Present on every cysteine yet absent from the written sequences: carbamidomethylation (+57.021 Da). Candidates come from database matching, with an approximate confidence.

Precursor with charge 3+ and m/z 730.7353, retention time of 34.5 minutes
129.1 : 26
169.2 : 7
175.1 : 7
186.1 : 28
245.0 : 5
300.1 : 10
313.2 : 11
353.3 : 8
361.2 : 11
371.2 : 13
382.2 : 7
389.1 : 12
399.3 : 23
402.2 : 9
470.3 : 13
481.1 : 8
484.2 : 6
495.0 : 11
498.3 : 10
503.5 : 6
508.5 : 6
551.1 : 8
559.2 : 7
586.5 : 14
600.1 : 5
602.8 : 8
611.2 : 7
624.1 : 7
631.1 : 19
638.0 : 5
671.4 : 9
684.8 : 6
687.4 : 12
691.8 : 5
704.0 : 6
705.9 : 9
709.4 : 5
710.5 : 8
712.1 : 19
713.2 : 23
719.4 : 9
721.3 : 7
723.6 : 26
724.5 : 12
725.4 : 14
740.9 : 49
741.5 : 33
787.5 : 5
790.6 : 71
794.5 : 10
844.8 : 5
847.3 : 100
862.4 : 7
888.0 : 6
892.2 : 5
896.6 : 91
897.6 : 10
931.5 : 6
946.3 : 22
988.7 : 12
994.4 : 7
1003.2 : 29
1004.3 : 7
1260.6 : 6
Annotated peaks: 175.1 y1 +R, 586.5 y5, 723.6 y6 +H, 794.5 y7 +A, 931.5 y8 +H, 988.7 y9 +G, 1260.6 y12 +GSQ, 740.9 y14++ +GY, 790.6 y15++ +V, 847.3 y16++ +I, 896.6 y17++ +V, 946.3 y18++ +V, 1003.2 y19++ +N, 712.1 y20+++ +K, 186.1 b2 +GK, 300.1 b3 +N, 399.3 b4 +V, 498.3 b5 +V, 710.5 b7 +IV, 169.2 b2-NH3, 402.2 y3 or y11+++, 724.5 y6 iso1
Potential peptides: {"GKNVVIVGYGSQGHAHALNLR": "secure"}
Modified residues: none; Molecular formula: C96H156N32O27; Precursor mass error: +1.1 ppm; Source protein: Ketol-acid reductoisomerase (NADP(+)) (ilvC, A9VZF3); Measured neutral mass: 2189.184 Da; Residues the ladder does not order: G8-Y9, G10-Q12, A17-L20

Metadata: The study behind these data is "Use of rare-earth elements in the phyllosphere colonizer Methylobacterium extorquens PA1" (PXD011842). Sampled organism(s): Methylorubrum extorquens PA1. Experimental condition: strain: PA1; material: bacterial cells. Proteins were subjected to digestion with trypsin. Instrument = Orbitrap Fusion; fragmentation = HCD. Fragment masses are of low resolution, good to about 0.5 m/z.